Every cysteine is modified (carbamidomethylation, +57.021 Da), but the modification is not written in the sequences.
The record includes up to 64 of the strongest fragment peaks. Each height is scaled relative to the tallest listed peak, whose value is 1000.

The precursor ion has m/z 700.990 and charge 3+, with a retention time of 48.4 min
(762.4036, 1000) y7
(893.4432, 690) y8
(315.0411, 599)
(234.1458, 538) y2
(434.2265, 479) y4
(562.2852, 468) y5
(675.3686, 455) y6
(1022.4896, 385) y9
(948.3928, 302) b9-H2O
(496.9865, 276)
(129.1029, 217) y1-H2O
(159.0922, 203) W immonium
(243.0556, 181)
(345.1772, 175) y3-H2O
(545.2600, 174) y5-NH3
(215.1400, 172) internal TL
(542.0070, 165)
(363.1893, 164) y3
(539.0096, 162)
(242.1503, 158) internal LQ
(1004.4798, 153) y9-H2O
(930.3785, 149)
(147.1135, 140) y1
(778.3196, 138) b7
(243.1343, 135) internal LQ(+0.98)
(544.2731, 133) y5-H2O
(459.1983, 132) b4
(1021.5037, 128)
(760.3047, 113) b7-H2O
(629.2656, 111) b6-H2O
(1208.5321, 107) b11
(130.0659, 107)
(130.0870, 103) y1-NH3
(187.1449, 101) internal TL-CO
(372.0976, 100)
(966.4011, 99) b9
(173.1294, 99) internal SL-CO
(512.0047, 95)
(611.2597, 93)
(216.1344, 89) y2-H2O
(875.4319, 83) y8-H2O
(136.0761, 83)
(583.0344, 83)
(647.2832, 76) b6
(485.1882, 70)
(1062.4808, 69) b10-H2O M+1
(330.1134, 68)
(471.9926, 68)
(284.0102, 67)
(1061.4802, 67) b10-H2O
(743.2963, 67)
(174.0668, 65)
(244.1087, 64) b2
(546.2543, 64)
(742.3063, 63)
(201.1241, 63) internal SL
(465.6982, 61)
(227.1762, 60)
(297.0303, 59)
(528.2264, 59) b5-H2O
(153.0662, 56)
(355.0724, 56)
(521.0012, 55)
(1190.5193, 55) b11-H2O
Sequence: WGSQSTMSTLQ(+0.98)MSLQAESK - 0.75 / WGSQSTMSTLQMSLQAESK as its M+1 isotope - 0.20
From protein: C-type lectin domain family 14 member A (CLEC14A, Q86T13) | Residues: 349-367 | Protein's organism: Homo sapiens | Observed mass: 2099.948 Da

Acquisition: Taxonomy: Homo sapiens. The proteins underwent trypsin digestion. The technique used to fragment the peptides was HCD.